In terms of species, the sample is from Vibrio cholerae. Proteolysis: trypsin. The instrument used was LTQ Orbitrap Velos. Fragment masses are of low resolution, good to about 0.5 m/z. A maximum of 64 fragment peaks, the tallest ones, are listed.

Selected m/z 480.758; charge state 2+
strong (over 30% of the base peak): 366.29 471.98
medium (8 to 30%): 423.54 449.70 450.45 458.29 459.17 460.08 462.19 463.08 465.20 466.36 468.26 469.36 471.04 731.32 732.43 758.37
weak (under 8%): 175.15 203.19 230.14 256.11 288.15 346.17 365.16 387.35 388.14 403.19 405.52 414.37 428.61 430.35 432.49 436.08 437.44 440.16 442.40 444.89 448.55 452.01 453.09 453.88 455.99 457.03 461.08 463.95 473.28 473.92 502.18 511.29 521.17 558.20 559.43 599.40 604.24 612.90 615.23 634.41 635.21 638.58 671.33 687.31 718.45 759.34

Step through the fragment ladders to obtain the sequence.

Precursor m/z 480.758, charge 2+, neutral mass 959.501 Da.

y ions: C-terminus first, starting mass water plus a proton (19.018):
y? 346.17: +327.15 = an unassigned stretch
y? 459.17: +113.00 = L/I
y? 558.20: +99.03 = V
y? 687.31: +129.11 = E
y? 758.37: +71.06 = A
What is left from the last y ion to MH+: 202.14 = a gap that could be A + M, or D + S, or T + T

From a start of one proton (1.007), the b ions read from the N-terminal end:
b? 403.19: +402.18 = an unassigned stretch
b? 502.18: +98.99 = V
b? 615.23: +113.05 = L/I
MH+ less water exceeds the last b ion by 327.27, corresponding to an unassigned stretch

Combined: <gap 202.14>AEVL<gap 327.15>. These steps give only the mass of each gap. Each L may be isoleucine.

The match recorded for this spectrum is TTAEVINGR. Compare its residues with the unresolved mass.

202.14 = TT (calculated 202.095)
327.15 = NGR (calculated 327.166)
The peptide's calculated mass is 959.504 Da.

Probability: 0.99
Peak labels: {"b3-H2O": 256.11, "y3": 346.17, "b4": 403.19, "y4": 459.17, "parent-H2O 2+": 471.98, "b5": 502.18, "y5": 558.20, "b6": 615.23, "y6": 687.31, "y7": 758.37, "y7 M+1": 759.34}